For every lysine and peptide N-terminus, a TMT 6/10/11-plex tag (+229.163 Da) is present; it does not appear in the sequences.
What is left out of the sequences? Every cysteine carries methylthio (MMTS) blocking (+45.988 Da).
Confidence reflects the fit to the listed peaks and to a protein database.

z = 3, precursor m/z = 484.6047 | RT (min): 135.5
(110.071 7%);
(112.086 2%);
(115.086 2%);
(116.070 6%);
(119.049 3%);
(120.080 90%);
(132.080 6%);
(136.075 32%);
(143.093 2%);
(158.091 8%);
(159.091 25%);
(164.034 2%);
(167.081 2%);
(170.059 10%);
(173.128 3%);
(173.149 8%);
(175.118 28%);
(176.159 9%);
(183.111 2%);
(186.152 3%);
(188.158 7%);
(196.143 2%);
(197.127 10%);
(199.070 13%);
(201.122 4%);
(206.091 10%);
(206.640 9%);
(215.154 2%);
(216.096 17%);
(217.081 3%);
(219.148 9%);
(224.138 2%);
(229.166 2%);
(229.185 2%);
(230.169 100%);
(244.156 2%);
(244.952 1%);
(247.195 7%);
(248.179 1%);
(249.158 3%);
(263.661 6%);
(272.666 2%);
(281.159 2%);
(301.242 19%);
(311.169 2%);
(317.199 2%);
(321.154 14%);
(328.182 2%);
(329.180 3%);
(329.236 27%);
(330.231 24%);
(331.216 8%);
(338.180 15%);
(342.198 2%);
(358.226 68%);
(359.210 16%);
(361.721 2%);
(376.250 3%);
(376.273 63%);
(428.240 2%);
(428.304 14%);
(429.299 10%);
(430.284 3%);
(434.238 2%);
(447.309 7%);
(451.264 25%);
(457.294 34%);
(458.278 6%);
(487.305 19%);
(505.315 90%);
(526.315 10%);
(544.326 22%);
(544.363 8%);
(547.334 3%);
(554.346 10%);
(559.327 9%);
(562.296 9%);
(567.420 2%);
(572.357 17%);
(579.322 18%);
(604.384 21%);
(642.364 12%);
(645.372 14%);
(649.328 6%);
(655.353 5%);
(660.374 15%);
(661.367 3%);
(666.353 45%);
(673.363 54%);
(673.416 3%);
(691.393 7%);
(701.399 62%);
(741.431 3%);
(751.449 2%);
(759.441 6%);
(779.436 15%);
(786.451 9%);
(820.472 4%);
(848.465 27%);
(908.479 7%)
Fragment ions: 112.086 is Imm-R-NH3, 136.075 is Imm-Y, 158.091 is y1-NH3, 175.118 is y1, 230.169 is whole tag, 311.169 is internal-LSQ-H2O, 321.154 is y2-NH3, 329.180 is internal-LSQ, 330.231 is a1, 338.180 is y2, 358.226 is b1, 429.299 is a2, 434.238 is y3-NH3, 451.264 is y3, 457.294 is b2, 526.315 is b3-H2O, 544.326 is b3, 562.296 is y4-NH3, 579.322 is y4, 645.372 is a4, 649.328 is y5-NH3, 655.353 is b4-H2O, 666.353 is y5, 673.363 is b4, 779.436 is y6, 786.451 is b5, 908.479 is y7
Suggested sequence: QVSELSQLYR (prob. 99%)
Chemical formula: C61[13C]4H107N16[15N]O20
Mass error: -4.1 ppm
Observed mass: 1450.792 Da
Order not fixed by the main ion series: none

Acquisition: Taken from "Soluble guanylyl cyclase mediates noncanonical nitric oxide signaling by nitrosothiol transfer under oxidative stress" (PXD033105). Species listed for the study: Mus musculus and Rattus norvegicus. For digestion, trypsin was used. The experiment used Q Exactive HF as its mass spectrometer.